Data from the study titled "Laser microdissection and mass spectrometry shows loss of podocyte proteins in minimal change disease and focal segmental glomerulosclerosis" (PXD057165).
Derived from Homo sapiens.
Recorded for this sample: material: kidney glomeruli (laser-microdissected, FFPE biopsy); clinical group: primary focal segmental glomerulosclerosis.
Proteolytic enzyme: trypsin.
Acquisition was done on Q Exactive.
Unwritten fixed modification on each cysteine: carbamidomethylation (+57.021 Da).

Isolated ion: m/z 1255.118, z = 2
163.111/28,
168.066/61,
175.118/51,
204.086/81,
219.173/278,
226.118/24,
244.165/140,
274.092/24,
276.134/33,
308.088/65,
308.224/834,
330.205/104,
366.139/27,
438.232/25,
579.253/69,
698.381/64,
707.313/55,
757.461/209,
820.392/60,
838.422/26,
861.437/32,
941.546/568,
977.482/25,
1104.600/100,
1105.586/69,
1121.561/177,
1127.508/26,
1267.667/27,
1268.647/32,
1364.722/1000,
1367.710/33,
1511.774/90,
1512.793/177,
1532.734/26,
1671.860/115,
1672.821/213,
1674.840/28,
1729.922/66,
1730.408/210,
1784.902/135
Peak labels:
mz,ion
244.165,y2
757.461,y7
941.546,y9
1104.600,y10
1267.667,y11
1364.722,y12
1511.774,y13
1784.902,y15
579.253,b6-H2O
707.313,b7-H2O
820.392,b8-H2O
1127.508,b10-H2O
276.134,internal FQ
438.232,internal PSPGV
Sequences that fit:
- GFSGTFQLCFPYYPSPGVLFPK, 90%
PTMs: only the fixed ones | Molecular formula: C123H169N25O30S | Intensity explained: 47% | Backbone bonds with an ion: 8 of 21 | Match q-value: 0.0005 | Protein: Heterochromatin protein 1-binding protein 3 (HP1BP3, Q5SSJ5) | Residues: 404-425 | Measured neutral mass: 2508.221 Da | Order not fixed by the main ion series: G1-Q7, L8-C9, P14-S15, P16-F20, P21-K22